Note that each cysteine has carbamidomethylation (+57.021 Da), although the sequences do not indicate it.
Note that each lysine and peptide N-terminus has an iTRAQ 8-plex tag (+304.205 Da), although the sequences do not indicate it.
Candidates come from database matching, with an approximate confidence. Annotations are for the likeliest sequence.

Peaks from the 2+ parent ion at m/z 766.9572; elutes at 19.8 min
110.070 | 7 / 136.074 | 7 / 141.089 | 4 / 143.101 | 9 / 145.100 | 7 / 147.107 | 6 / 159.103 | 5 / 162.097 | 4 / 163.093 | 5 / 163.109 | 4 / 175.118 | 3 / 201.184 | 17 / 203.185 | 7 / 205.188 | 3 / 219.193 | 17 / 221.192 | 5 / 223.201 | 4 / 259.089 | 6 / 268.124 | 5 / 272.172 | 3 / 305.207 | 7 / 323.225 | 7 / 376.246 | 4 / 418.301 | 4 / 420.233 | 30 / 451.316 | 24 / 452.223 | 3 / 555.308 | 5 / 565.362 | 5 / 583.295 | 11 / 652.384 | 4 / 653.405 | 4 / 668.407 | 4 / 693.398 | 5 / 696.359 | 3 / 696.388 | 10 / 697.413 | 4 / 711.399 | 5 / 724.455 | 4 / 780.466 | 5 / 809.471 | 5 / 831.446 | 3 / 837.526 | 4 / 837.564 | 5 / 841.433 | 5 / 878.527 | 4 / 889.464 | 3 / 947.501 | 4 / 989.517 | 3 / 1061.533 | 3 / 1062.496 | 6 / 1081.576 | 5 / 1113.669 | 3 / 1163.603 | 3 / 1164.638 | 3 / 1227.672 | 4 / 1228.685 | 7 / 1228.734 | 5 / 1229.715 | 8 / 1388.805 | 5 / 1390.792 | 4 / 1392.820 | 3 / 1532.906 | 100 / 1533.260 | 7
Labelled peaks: 451.32 = y1 +K; 724.46 = y4 +SSV; 837.53 = y5 +I; 1113.67 = y7 +YI; 420.23 = b1 +D; 583.30 = b2 +Y; 696.39 = b3 +I; 809.47 = b4 +I; 555.31 = a2; 1532.91 = precursor; 136.07 = imm. Y
Sequence: DYIISSVK (confidence 0.98)
Formula: C56[13C]14H117N15[15N]2O20; Mass error: -4.7 ppm; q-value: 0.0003; Neutral mass: 1531.900 Da; Order not shown by the fragments: S5-V7

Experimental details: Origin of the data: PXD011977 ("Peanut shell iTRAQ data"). The sample was taken from Arachis hypogaea. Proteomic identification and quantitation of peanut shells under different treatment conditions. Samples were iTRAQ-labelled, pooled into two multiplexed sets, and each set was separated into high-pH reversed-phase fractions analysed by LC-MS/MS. Recorded for this sample: run type: fraction series; material: shell; extract: high-pH reversed-phase peptide fraction; itraq channels: mixed treatment conditions. Digestion was done with trypsin. Instrument: TripleTOF 5600.